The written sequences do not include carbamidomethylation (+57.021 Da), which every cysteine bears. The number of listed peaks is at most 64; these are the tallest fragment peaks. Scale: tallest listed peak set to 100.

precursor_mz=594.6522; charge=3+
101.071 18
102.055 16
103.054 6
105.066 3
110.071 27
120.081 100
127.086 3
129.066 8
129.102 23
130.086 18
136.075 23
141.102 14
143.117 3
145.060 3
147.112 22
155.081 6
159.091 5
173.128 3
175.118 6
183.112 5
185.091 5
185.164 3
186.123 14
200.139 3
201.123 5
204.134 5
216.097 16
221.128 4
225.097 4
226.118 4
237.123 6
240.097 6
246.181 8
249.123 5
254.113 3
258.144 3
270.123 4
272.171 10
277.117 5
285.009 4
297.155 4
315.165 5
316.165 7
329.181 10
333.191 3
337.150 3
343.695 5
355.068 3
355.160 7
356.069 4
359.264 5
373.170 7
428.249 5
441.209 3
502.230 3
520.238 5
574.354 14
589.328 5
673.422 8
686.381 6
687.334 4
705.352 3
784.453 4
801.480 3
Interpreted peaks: 147.11 is y(1); 574.35 is y(5); 673.42 is y(6); 589.33 is y(10)++; 277.12 is b(2); 129.10 is y(1)-H2O; 130.09 is y(1)-NH3; 102.06 is a(1); 249.12 is a(2); 297.16 is int. SNI-H2O; 315.17 is int. SNI; 329.18 is int. ITN; 428.25 is int. SNIL; 120.08 is immonium F
Call: EFITNNKFDVSNILK
Certainty: high
Modified residues: none; Theoretical neutral mass: 1780.9359 Da; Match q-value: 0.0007; Order not shown by the fragments: E1-F2, I3-N5, N6-D9, S11-L14

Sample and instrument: The digestion used trypsin.